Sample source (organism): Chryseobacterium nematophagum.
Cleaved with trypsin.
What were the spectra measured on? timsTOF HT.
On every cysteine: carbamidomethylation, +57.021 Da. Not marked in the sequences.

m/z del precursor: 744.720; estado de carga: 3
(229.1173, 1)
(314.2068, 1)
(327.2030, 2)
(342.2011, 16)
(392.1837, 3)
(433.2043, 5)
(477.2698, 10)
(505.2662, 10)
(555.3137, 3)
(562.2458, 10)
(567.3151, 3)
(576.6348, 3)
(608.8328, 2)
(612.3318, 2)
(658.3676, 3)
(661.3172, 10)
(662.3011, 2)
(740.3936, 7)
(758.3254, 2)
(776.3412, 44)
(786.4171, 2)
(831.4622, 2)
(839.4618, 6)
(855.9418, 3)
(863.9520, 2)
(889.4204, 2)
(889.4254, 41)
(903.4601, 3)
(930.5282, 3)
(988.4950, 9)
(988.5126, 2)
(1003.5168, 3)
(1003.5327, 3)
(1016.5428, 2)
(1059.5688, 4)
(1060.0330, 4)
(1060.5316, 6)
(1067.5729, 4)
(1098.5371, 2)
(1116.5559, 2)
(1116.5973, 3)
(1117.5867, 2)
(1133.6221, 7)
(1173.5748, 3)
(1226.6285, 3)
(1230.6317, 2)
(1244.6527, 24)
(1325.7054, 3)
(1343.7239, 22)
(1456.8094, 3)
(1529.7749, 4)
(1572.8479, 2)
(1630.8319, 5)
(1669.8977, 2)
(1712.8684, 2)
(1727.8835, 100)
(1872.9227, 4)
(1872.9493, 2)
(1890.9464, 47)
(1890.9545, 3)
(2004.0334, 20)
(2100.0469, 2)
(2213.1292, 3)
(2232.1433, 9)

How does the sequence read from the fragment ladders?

From precursor m/z 744.720 and charge 3+, the neutral mass comes to 2231.138 Da.

Reading the y ions from the C-terminus, with water plus a proton (19.018) as the start:
y(n) 433.2043: +414.1865 = a gap of unknown composition
y(n) 562.2458: +129.0415 = E
y(n) 661.3172: +99.0714 = V
y(n) 776.3412: +115.0240 = maybe D
y(n) 889.4254: +113.0842 = L/I
y(n) 988.4950: +99.0696 = V
y(n) 1116.5559: +128.0609 = Q
y(n) 1173.5748: +57.0189 = G
y(n) 1529.7749: +356.2001 = a gap of unknown composition
y(n) 1630.8319: +101.0570 = T
y(n) 1727.8835: +97.0516 = P
y(n) 1890.9464: +163.0629 = Y
y(n) 2004.0334: +113.0870 = L/I
The last y ion falls 228.11 short of MH+, which corresponds to a gap that fits D + L/I, or E + V, or M + P (order open)

b series from the N-terminal end, starting value H+ (1.007):
b2 229.1173: +228.1100 = a gap that fits D + L/I, or E + V, or M + P (order open)
b3 342.2011: +113.0838 = L/I
b4 505.2662: +163.0651 = Y
b(n) 831.4622: +326.1960 = a gap of unknown composition
b(n) 930.5282: +99.0660 = V
b(n) 1059.5688: +129.0406 = E
b(n) 1116.5973: +57.0285 = G
b(n) 1244.6527: +128.0554 = Q
b(n) 1343.7239: +99.0712 = V
b(n) 1456.8094: +113.0855 = L/I

Across the two ladders, b 831.4622 to the complement of y 1529.7749: 128.08 = K

So far the sequence reads [gap 228.1100]LYPTKVEGQVL[gap 115.0240]VE[gap 414.1865], with masses in place of the unread parts. Read L as L or I.

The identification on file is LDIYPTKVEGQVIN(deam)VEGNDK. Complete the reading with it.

- LD: calculated 228.111, observed 228.1100
- N(deam): calculated 115.027, observed 115.0240
- GNDK: calculated 414.186, observed 414.1865
Calculated mass 2231.132 Da; observed 2231.138 Da.

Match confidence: confident, 99%
Marked peaks: 433.2043 (y4); 562.2458 (y5 +E); 661.3172 (y6 +V); 776.3412 (y7 +N(deam)); 889.4254 (y8 +I); 988.4950 (y9 +V); 1116.5559 (y10 +Q); 1173.5748 (y11 +G); 1529.7749 (y14 +KVE); 1630.8319 (y15 +T); 1727.8835 (y16 +P); 1890.9464 (y17 +Y); 2004.0334 (y18 +I); 1060.0330 (y19^2 +D); 229.1173 (b2 +LD); 342.2011 (b3 +I); 505.2662 (b4 +Y); 831.4622 (b7 +PTK); 930.5282 (b8 +V); 1059.5688 (b9 +E); 1116.5973 (b10 +G); 1244.6527 (b11 +Q); 1343.7239 (b12 +V); 1456.8094 (b13 +I); 786.4171 (b14^2 +N(deam)); 758.3254 (y7-H2O); 1098.5371 (y10-H2O); 855.9418 (y16-NH3^2); 1872.9227 (y17-H2O); 1226.6285 (b11-H2O); 1325.7054 (b12-H2O); 314.2068 (a3); 477.2698 (a4); 2232.1433 (prec); 327.2030 (int PTK); 392.1837 (int DIY); 555.3137 (int PTKVE); 612.3318 (int PTKVEG); 1060.5316 (y19^2 13C)